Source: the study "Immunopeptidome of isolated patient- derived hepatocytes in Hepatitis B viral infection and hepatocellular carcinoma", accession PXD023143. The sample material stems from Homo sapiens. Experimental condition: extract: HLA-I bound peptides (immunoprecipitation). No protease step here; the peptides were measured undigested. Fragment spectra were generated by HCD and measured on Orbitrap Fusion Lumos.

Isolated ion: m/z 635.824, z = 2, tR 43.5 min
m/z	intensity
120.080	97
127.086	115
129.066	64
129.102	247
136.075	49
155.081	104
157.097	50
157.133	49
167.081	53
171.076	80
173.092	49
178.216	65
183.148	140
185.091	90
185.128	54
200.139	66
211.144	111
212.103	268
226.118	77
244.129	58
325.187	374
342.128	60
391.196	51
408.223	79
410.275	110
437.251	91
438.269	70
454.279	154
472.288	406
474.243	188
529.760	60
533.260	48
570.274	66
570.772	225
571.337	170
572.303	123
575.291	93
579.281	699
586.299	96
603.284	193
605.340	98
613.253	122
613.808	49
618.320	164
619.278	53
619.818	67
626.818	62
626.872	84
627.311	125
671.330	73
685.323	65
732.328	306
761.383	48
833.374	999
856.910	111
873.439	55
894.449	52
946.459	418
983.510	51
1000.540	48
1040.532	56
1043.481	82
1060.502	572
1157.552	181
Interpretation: LPNLTEEQRNG [0.99]
Calculated mass: 1269.6313 Da | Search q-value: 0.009 | Species: Staphylococcus aureus | Precursor neutral mass: 1269.633 Da | Order not fixed by the main ion series: Q8-G11
Peak assignments:
* 183.148 = a2
* 211.144 = b2
* 212.103 = int. PN
* 325.187 = b3
* 410.275 = a4
* 438.269 = b4
* 474.243 = y4
* 570.274 = y10-H2O(2+)
* 570.772 = y10-NH3(2+)
* 579.281 = y10(2+)
* 603.284 = y5
* 626.818 = precursor-H2O(2+)
* 627.311 = precursor-NH3(2+)
* 732.328 = y6
* 833.374 = y7
* 946.459 = y8
* 1043.481 = y9-NH3
* 1060.502 = y9
* 1157.552 = y10